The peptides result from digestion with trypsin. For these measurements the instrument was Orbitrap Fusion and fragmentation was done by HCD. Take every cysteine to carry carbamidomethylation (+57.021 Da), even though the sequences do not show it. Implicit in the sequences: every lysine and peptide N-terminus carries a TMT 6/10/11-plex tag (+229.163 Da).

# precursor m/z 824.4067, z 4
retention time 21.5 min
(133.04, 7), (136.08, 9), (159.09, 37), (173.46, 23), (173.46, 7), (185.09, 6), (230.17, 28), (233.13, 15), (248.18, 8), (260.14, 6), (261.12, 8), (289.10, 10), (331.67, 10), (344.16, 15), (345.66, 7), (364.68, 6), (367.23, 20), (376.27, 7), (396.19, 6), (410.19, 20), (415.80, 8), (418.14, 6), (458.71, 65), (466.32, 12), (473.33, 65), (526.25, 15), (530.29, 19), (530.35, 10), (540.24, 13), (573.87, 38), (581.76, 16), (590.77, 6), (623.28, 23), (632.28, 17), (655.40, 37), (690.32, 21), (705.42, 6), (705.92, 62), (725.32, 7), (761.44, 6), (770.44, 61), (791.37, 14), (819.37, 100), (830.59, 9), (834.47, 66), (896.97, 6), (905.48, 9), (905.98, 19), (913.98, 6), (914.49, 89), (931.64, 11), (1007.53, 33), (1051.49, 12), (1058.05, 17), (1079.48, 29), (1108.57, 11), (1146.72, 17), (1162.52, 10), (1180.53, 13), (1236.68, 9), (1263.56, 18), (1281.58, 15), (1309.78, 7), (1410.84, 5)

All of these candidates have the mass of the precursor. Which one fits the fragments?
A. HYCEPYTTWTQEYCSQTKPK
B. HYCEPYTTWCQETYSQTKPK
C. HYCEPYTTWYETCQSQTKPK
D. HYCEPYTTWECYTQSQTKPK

HYCEPYTTWCQETYSQTKPK, choice B.

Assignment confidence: 99%
Matched peaks:
376.27,y1
473.33,y2
830.59,y3
415.80,y3++
931.64,y4
466.32,y4++
530.35,y5++
1146.72,y6
573.87,y6++
1309.78,y7
655.40,y7++
1410.84,y8
705.92,y8++
770.44,y9++
834.47,y10++
914.49,y11++
1007.53,y12++
1058.05,y13++
1108.57,y14++
367.23,b1
530.29,b2
690.32,b3
345.66,b3++
819.37,b4
410.19,b4++
458.71,b5++
1079.48,b6
540.24,b6++
1180.53,b7
590.77,b7++
1281.58,b8
761.44,y9-H2O++
905.48,y11-H2O++
905.98,y11-NH3++
1162.52,b7-H2O
581.76,b7-H2O++
1263.56,b8-H2O
632.28,b8-H2O++
725.32,b9-H2O++
791.37,a4
1051.49,a6
233.13,internal PY-CO
261.12,internal PY
289.10,internal CQ
418.14,internal CQE
133.04,C(cam) immonium
136.08,Y immonium
159.09,W immonium
230.17,tag ion